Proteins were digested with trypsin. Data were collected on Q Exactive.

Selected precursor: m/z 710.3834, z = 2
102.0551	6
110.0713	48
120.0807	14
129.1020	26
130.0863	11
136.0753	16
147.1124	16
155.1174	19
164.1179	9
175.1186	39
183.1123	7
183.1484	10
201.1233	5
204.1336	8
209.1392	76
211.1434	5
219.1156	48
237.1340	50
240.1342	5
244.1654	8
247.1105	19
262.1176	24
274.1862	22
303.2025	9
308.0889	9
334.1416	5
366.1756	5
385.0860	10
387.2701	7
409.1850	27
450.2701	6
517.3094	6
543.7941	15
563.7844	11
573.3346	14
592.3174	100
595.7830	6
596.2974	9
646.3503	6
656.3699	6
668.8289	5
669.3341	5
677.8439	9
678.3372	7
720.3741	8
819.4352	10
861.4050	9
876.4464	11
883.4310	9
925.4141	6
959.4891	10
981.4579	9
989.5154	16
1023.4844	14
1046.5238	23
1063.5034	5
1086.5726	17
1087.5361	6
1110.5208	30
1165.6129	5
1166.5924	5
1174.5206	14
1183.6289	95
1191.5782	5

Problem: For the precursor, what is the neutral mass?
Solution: Neutral mass = 2 × (m/z − 1.00728) = 1418.752 Da.

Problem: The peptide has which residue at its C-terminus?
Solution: R, arginine.

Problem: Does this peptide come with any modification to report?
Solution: Negative.

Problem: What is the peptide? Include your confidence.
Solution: HVPPLTEEQLTR, almost certain

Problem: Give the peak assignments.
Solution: 102.0551 (imm E), 110.0713 (imm H), 175.1186 (y1), 183.1484 (internal-PL-CO), 209.1392 (a2), 211.1434 (internal-PL), 237.1340 (b2), 517.3094 (y4), 543.7941 (y9²⁺), 592.3174 (y10²⁺), 646.3503 (y5), 876.4464 (y7), 989.5154 (y8), 1086.5726 (y9), 1165.6129 (y10-H2O), 1166.5924 (y10-NH3), 1183.6289 (y10)